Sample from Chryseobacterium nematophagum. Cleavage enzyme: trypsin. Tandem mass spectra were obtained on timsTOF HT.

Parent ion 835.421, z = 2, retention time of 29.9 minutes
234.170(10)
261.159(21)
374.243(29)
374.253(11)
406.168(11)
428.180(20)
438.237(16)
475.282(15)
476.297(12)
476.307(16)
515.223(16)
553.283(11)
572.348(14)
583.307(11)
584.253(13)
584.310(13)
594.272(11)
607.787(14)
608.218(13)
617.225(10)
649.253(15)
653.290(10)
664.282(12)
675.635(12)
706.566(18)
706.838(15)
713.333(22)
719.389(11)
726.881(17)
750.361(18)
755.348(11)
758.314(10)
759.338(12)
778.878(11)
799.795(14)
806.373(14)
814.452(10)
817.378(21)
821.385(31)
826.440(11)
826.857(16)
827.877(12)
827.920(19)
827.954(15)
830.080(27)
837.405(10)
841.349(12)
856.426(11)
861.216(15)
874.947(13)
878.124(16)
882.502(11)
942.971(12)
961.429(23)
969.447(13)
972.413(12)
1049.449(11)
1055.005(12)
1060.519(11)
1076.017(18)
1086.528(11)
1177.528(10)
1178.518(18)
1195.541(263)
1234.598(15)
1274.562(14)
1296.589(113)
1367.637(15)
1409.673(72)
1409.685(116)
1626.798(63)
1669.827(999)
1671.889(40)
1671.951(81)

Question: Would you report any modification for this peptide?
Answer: Yes. The peptide carries the following: carbamidomethylation on C7.

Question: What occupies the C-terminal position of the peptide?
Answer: K, that is, lysine.

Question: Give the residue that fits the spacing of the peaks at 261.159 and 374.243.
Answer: The gap is 113.084, which matches leucine or isoleucine (L/I), residue mass 113.084.

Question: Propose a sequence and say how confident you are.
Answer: LFITPEC[Carbamidomethyl]KNEYQK
Probability: 0.99

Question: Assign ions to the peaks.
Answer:
| m/z | ion |
|---|---|
| 261.159 | b2 |
| 374.243 | b3 |
| 438.237 | y3 |
| 572.348 | b5 |
| 758.314 | internal-PEC[Carbamidomethyl]KNE |
| 778.878 | y12++ |
| 969.447 | y7 |
| 1086.528 | b9-NH3 |
| 1177.528 | y9-H2O |
| 1178.518 | y9-NH3 |
| 1195.541 | y9 |
| 1296.589 | y10 |
| 1409.673 | y11 |
| 1669.827 | parent |

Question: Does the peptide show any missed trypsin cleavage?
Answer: Yes; the enzyme missed 1, after K8.

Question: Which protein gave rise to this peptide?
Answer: T9SS C-terminal target domain-containing protein (D1631_11570, A0A3M7THQ5), residues 510 to 522; the same sequence is also encoded elsewhere (other genes: 1).